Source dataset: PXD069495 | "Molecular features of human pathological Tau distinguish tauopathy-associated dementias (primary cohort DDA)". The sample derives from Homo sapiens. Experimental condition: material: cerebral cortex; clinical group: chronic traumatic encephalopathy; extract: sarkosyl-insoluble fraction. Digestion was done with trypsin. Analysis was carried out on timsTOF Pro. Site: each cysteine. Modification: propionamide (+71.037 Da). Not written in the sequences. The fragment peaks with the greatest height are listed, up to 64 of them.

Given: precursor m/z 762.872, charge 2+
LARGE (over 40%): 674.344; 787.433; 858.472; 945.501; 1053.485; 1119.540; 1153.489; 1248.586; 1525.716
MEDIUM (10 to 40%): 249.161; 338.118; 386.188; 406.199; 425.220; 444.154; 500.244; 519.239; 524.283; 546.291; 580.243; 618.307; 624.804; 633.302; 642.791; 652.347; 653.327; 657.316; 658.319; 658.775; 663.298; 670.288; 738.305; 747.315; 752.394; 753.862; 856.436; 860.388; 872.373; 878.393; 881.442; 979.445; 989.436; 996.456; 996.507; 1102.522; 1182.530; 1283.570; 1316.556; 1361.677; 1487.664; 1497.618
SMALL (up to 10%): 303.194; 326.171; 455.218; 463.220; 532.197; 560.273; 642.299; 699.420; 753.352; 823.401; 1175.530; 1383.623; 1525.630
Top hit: YLECSALQQDGVK - near certain, 99%
Mods: only the fixed ones
Monoisotopic mass: 1523.7290 Da
Explained intensity: 39%
Bond coverage: 8 of 12
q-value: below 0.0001
Protein match: Rho-related GTP-binding protein RhoG (RHOG, P84095)
Measured neutral mass: 1523.729 Da
Residues the ladder does not order: Q9-K13
Interpreted peaks: 546.291 -> y5, 674.344 -> y6, 787.433 -> y7, 858.472 -> y8, 945.501 -> y9, 1119.540 -> y10, 560.273 -> y10++, 1248.586 -> y11, 624.804 -> y11++, 1361.677 -> y12, 406.199 -> b3, 580.243 -> b4, 738.305 -> b6, 979.445 -> b8, 657.316 -> y6-NH3, 1102.522 -> y10-NH3, 249.161 -> a2, 753.862 -> parent-H2O++